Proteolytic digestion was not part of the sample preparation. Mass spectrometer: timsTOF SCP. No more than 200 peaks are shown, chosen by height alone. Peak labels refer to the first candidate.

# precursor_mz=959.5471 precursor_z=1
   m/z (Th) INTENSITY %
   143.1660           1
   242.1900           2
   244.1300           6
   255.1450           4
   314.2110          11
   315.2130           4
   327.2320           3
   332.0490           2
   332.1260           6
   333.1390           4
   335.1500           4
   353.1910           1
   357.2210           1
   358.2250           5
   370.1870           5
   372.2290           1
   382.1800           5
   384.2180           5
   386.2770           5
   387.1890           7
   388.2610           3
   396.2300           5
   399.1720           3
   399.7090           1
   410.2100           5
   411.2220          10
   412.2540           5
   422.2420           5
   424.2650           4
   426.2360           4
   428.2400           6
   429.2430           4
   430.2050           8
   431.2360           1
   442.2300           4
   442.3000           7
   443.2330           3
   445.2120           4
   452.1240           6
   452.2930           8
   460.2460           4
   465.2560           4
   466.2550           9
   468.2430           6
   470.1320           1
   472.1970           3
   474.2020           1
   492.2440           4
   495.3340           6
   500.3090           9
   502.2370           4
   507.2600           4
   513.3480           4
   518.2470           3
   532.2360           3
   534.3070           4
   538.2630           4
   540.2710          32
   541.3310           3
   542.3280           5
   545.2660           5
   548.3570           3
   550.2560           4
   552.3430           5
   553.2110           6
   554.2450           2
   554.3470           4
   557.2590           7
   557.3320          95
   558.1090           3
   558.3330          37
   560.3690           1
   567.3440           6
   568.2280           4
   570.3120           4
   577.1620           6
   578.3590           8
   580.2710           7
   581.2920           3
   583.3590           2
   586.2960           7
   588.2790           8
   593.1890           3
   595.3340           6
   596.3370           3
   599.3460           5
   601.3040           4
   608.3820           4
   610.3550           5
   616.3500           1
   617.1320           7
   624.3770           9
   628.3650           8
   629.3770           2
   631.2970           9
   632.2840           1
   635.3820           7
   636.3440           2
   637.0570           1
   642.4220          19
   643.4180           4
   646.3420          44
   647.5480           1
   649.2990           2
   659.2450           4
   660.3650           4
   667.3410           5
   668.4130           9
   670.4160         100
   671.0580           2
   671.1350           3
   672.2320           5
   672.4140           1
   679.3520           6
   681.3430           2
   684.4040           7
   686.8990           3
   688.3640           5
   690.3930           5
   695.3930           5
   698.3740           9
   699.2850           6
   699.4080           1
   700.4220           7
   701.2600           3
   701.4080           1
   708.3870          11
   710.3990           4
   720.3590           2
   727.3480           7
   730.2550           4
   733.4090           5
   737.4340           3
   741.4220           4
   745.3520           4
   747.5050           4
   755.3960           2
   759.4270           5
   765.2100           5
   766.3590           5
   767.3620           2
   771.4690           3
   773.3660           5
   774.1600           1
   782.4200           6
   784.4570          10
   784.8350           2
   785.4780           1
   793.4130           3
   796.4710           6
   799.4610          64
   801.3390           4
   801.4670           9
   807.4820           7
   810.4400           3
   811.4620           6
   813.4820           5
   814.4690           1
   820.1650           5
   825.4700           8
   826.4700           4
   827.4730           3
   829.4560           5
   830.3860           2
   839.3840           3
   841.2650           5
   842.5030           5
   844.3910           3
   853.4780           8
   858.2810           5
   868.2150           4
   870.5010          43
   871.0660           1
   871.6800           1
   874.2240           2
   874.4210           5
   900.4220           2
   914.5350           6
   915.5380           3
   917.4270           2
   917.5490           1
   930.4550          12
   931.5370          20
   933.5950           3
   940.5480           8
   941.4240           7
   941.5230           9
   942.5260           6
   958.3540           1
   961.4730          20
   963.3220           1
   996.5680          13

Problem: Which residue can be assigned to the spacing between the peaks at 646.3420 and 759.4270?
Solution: Measured gap 113.0850 versus residue mass 113.0841: a match to leucine or isoleucine (L/I).

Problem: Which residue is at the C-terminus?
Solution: It is alanine (A).

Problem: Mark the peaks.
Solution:
| m/z | ion |
|---|---|
| 670.4160 | b6 |
| 557.3320 | b5 |
| 799.4610 | b7 |
| 646.3420 | y6 |
| 870.5010 | b8 |
| 558.3330 | b5 13C |
| 642.4220 | a6 |
| 314.2110 | b3 |
| 941.5230 | precursor-H2O |
| 853.4780 | b8-NH3 |
| 442.3000 | b4 |
| 942.5260 | precursor-H2O 13C |
| 842.5030 | a8 |
| 759.4270 | y7 |
| 643.4180 | a6 13C |
| 741.4220 | y7-H2O |
| 315.2130 | b3 13C |
| 518.2470 | y5 |
| 771.4690 | a7 |
| 357.2210 | int. LKD |

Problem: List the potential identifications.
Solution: SLLKDIEAA, probability 0.85 / LSLDKLEAA, probability 0.15
The evidence is split between these peptides.